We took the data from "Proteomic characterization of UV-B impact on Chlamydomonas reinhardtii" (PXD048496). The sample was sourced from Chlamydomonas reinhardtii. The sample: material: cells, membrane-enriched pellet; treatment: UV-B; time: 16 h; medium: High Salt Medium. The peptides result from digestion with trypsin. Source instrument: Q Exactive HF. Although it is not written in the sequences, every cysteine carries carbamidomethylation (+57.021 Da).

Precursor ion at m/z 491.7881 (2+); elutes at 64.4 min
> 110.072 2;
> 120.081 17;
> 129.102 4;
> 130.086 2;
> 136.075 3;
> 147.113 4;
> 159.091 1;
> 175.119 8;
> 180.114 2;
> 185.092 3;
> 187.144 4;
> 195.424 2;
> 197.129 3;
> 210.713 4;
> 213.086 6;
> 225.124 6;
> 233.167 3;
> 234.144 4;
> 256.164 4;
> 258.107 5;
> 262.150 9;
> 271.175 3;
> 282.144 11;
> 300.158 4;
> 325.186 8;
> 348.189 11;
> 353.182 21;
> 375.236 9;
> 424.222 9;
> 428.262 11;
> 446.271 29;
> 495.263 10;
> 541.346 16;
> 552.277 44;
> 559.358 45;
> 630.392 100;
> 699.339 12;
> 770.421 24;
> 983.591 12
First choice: (-17.03)-QIGAALASIR
Confidence: 99%
Next best: none found
PTMs: cyclisation to pyroglutamate on the N-terminus
Formula: C43H75N13O13
Share of listed intensity explained: 59%
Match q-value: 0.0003
Protein match: K Homology domain-containing protein (CHLRE_02g144500v5, A0A2K3E3U2)
Observed mass: 981.562 Da
Order taken from the database: Q1-I2, S8-I9
Explained peaks: y6 (630.392), y5 (559.358), y4 (446.271), b4 (353.182), y5-H2O (541.346), b3 (282.144), y4-H2O (428.262), y3 (375.236), b5 (424.222), y1 (175.119), a4 (325.186), b2 (225.124), internal AAL (256.164), y2-NH3 (271.175), a2 (197.129)